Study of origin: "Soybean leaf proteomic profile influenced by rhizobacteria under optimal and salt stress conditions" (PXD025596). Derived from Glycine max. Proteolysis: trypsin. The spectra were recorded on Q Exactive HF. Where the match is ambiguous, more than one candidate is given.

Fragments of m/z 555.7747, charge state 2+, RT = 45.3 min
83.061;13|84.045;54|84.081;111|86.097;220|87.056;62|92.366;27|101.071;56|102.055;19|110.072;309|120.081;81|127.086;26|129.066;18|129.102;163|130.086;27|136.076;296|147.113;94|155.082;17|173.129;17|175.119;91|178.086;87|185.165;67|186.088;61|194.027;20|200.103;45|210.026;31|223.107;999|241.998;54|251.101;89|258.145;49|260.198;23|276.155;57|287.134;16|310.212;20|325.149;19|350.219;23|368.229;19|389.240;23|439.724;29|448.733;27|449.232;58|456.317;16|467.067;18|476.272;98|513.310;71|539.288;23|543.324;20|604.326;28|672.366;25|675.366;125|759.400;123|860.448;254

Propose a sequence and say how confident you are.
{"SYGQAQSLEK": "99%"}

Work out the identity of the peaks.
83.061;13 none|84.045;54 immonium E-H2O|84.081;111 immonium K-NH3|86.097;220 immonium L/I|87.056;62 none|92.366;27 none|101.071;56 immonium Q|102.055;19 immonium E|110.072;309 none|120.081;81 none|127.086;26 none|129.066;18 none|129.102;163 y1-H2O|130.086;27 y1-NH3|136.076;296 immonium Y|147.113;94 y1|155.082;17 none|173.129;17 none|175.119;91 none|178.086;87 none|185.165;67 none|186.088;61 int(GQ)|194.027;20 none|200.103;45 int(QA)|210.026;31 none|223.107;999 a2|241.998;54 none|251.101;89 b2|258.145;49 y2-H2O|260.198;23 none|276.155;57 y2|287.134;16 int(AQS)|310.212;20 none|325.149;19 none|350.219;23 none|368.229;19 none|389.240;23 y3|439.724;29 none|448.733;27 none|449.232;58 none|456.317;16 none|467.067;18 none|476.272;98 y4|513.310;71 none|539.288;23 none|543.324;20 none|604.326;28 y5|672.366;25 none|675.366;125 y6|759.400;123 none|860.448;254 y8